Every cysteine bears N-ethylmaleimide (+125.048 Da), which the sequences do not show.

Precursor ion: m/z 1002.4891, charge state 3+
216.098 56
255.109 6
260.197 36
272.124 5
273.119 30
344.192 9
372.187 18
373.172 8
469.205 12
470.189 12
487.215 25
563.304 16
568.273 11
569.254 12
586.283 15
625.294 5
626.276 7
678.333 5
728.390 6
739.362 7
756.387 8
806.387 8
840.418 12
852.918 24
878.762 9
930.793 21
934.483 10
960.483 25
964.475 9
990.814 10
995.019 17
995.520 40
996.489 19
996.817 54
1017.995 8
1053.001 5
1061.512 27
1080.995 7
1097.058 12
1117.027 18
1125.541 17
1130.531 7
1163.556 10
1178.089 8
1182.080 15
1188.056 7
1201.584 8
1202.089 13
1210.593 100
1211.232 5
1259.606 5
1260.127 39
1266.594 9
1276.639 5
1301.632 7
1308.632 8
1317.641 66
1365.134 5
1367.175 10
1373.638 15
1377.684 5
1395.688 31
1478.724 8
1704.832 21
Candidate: NTGVDVGLQSDSKPETTLNDKQDSTDLK 0.99
Modifications: none
Calculated monoisotopic mass: 3004.4473 Da
Backbone bonds with an ion: 21 of 27
Protein: Eukaryotic translation initiation factor 4G1, isoform B (eIF4G1, A8DZ29)
Organism: Drosophila melanogaster
Neutral mass: 3004.445 Da
Order taken from the database: S12-K13, P14-E15, N19-D20, S24-D26, L27-K28
Fragment matches:
216.098 56 b(2)
255.109 6 b(3)-H2O
260.197 36 y(2)
272.124 5 internal-GVD
273.119 30 b(3)
344.192 9 a(4)
372.187 18 b(4)
373.172 8 internal-TGVD
469.205 12 b(5)-H2O
470.189 12 b(5)-NH3
487.215 25 b(5)
563.304 16 y(5)
568.273 11 b(6)-H2O
569.254 12 b(6)-NH3
586.283 15 b(6)
625.294 5 b(7)-H2O
626.276 7 b(7)-NH3
678.333 5 y(6)
728.390 6 a(8)
739.362 7 b(8)-NH3
756.387 8 b(8)
806.387 8 y(7)
840.418 12 n/a
852.918 24 y(15)(2+)
878.762 9 n/a
930.793 21 y(26)(3+)
934.483 10 y(8)
960.483 25 y(17)(2+)
964.475 9 y(27)(3+)
990.814 10 n/a
995.019 17 n/a
995.520 40 n/a
996.489 19 parent-H2O(3+)
996.817 54 parent-NH3(3+)
1017.995 8 y(18)(2+)
1053.001 5 y(19)-NH3(2+)
1061.512 27 y(19)(2+)
1080.995 7 n/a
1097.058 12 n/a
1117.027 18 y(20)-NH3(2+)
1125.541 17 y(20)(2+)
1130.531 7 n/a
1163.556 10 y(10)
1178.089 8 n/a
1182.080 15 y(21)(2+)
1188.056 7 n/a
1201.584 8 y(22)-H2O(2+)
1202.089 13 y(22)-NH3(2+)
1210.593 100 y(22)(2+)
1211.232 5 n/a
1259.606 5 y(11)-NH3
1260.127 39 y(23)(2+)
1266.594 9 n/a
1276.639 5 y(11)
1301.632 7 b(13)
1308.632 8 y(24)-H2O(2+)
1317.641 66 y(24)(2+)
1365.134 5 b(26)-NH3(2+)
1367.175 10 y(25)(2+)
1373.638 15 b(26)(2+)
1377.684 5 y(12)
1395.688 31 y(26)(2+)
1478.724 8 y(13)
1704.832 21 y(15)

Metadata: This one is from Drosophila melanogaster. Experimental condition: strain: S2R+; material: cells; genotype: control knockdown (lacZ dsRNA). Cleaved with trypsin. The mass spectrometer used was Q Exactive Plus, with HCD as the fragmentation method.